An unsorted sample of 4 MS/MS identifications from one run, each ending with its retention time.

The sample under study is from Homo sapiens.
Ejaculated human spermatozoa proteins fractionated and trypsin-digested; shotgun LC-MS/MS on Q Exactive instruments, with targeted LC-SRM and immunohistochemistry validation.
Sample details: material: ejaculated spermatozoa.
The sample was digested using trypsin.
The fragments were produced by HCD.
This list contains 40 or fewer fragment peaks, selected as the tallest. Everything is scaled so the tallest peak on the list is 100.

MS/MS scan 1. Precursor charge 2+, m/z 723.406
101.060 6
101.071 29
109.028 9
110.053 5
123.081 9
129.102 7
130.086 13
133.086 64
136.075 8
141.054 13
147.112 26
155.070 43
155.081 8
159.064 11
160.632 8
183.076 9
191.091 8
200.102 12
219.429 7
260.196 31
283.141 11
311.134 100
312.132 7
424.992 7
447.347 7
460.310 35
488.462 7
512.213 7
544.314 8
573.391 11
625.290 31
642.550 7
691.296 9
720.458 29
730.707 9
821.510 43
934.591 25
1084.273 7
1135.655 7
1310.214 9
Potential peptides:
1) (pyro)-QAQSNLTFLSILK, probability 99%
What each peak is:
| m/z | ion |
|---|---|
| 147.112 | y1 |
| 260.196 | y2 |
| 460.310 | y4 |
| 573.391 | y5 |
| 720.458 | y6 |
| 821.510 | y7 |
| 934.591 | y8 |
| 1135.655 | y10 |
| 183.076 | b2 |
| 311.134 | b3 |
| 512.213 | b5 |
| 625.290 | b6 |
| 129.102 | y1-H2O |
| 130.086 | y1-NH3 |
| 155.081 | a2 |
| 283.141 | a3 |
| 200.102 | internal AQ |
| 101.071 | imm(Q) |
Eluted at 107.7 min

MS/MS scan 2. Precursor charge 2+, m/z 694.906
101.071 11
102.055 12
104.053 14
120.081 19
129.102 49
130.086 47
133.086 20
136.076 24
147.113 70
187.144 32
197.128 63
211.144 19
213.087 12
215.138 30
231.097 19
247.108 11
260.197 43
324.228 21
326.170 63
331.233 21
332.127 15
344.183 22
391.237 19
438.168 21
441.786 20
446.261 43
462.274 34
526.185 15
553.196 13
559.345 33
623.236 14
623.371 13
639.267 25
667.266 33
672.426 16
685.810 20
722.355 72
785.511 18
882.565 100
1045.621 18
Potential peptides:
1) LTEYPLIIN(deam)AIK, probability 99%
What each peak is:
| m/z | ion |
|---|---|
| 147.113 | y1 |
| 260.197 | y2 |
| 331.233 | y3 |
| 446.261 | y4 |
| 559.345 | y5 |
| 672.426 | y6 |
| 785.511 | y7 |
| 882.565 | y8 |
| 441.786 | y8^2+ |
| 1045.621 | y9 |
| 215.138 | b2 |
| 344.183 | b3 |
| 129.102 | y1-H2O |
| 130.086 | y1-NH3 |
| 197.128 | b2-H2O |
| 326.170 | b3-H2O |
| 187.144 | a2 |
| 211.144 | internal PL |
| 213.087 | internal TE-H2O |
| 231.097 | internal TE |
| 324.228 | internal PLI |
| 623.371 | internal PLIIN(deam)A |
| 102.055 | imm(E) |
| 136.076 | imm(Y) |
Eluted at 97.5 min

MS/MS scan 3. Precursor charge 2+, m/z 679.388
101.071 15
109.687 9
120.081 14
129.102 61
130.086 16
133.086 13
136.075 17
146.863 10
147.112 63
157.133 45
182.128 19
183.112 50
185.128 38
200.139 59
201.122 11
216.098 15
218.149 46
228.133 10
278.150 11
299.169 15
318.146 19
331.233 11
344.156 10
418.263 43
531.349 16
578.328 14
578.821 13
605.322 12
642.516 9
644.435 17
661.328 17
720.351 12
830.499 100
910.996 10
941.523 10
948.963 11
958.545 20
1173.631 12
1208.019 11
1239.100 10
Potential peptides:
1) LANTQGELLSIAK, probability 99%
What each peak is:
| m/z | ion |
|---|---|
| 147.112 | y1 |
| 218.149 | y2 |
| 331.233 | y3 |
| 418.263 | y4 |
| 531.349 | y5 |
| 644.435 | y6 |
| 830.499 | y8 |
| 958.545 | y9 |
| 1173.631 | y11 |
| 185.128 | b2 |
| 299.169 | b3 |
| 129.102 | y1-H2O |
| 130.086 | y1-NH3 |
| 200.139 | y2-H2O |
| 201.122 | y2-NH3 |
| 941.523 | y9-NH3 |
| 578.328 | y11-H2O^2+ |
| 578.821 | y11-NH3^2+ |
| 157.133 | a2 |
| 216.098 | internal NT |
| 344.156 | internal NTQ |
| 101.071 | imm(Q) |
Eluted at 85.6 min

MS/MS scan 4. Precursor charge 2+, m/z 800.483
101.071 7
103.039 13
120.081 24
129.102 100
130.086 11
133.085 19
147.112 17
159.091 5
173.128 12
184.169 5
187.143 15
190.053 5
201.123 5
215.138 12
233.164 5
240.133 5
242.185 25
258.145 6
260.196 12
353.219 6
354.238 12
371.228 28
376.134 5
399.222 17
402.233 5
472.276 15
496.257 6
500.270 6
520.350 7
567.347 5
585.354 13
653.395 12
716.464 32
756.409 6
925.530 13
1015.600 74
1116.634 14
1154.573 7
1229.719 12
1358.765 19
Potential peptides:
1) LKELTPAMPVIFIK, probability 99%
What each peak is:
| m/z | ion |
|---|---|
| 147.112 | y1 |
| 260.196 | y2 |
| 520.350 | y4 |
| 716.464 | y6 |
| 1015.600 | y9 |
| 1116.634 | y10 |
| 1229.719 | y11 |
| 1358.765 | y12 |
| 242.185 | b2 |
| 371.228 | b3 |
| 585.354 | b5 |
| 129.102 | y1-H2O |
| 130.086 | y1-NH3 |
| 353.219 | b3-H2O |
| 567.347 | b5-H2O |
| 187.143 | internal LT-CO |
| 215.138 | internal LT |
| 240.133 | internal KE-H2O |
| 258.145 | internal KE |
| 472.276 | internal KELT |
| 496.257 | internal PAMPV |
| 120.081 | imm(F) |
Eluted at 97.5 min